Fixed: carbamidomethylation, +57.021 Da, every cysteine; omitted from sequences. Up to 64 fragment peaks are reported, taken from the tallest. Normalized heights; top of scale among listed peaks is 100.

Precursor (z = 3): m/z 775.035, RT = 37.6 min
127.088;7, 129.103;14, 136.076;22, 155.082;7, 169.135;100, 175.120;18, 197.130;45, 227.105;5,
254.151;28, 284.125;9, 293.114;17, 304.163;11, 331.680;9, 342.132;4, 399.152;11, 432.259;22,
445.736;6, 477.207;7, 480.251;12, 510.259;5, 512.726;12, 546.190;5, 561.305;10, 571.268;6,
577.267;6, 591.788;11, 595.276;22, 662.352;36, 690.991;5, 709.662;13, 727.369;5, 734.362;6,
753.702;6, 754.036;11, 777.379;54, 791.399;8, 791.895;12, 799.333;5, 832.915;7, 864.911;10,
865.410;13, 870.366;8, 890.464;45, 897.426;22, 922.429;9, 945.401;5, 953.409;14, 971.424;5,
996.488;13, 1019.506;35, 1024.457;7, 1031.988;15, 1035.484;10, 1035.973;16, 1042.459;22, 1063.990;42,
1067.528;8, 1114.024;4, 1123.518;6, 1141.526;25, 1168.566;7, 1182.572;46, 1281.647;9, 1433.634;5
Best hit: PVGPEDM[Oxidation]GATAVYELDTEKER
Certainty: very strong, 99%
Modified residues: oxidation on M7
Molecular formula: C98H155N25O38S
Share of listed intensity explained: 87%
Taxon: Homo sapiens
Residues the ladder does not order: P1-V2, P4-E5
Annotation: {"internal GP-CO": 127.088, "imm Y": 136.076, "internal GP": 155.082, "a2": 169.135, "y1": 175.120, "b2": 197.130, "internal PE": 227.105, "b3": 254.151, "internal GPE": 284.125, "internal YE": 293.114, "y2": 304.163, "y5 2+": 331.680, "internal PED": 342.132, "internal GPED": 399.152, "y3": 432.259, "y7 2+": 445.736, "b5": 480.251, "y8 2+": 510.259, "internal PEDM[Oxidation]G": 546.190, "y4": 561.305, "b6-H2O": 577.267, "y9 2+": 591.788, "b6": 595.276, "y5": 662.352, "y19 3+": 709.662, "y12 2+": 727.369, "p-CH4SO 3+": 753.702, "p-CH4SO 3+ 13C": 754.036, "y6": 777.379, "y14 2+": 791.399, "y14 2+ 13C": 791.895, "b8": 799.333, "y15-CH4SO 2+": 832.915, "y15 2+": 864.911, "y15 2+ 13C": 865.410, "b9": 870.366, "y7": 890.464, "y16 2+": 922.429, "b10-H2O": 953.409, "b10": 971.424, "y8": 1019.506, "y19-CH4SO 2+": 1031.988, "y18 2+": 1035.484, "b11": 1042.459, "y19 2+": 1063.990, "b12-H2O": 1123.518, "b12": 1141.526, "y9": 1182.572, "y10": 1281.647, "b14": 1433.634}

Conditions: The sample was taken from Homo sapiens. Enzyme used for proteolysis: trypsin. Ion dissociation was performed by HCD.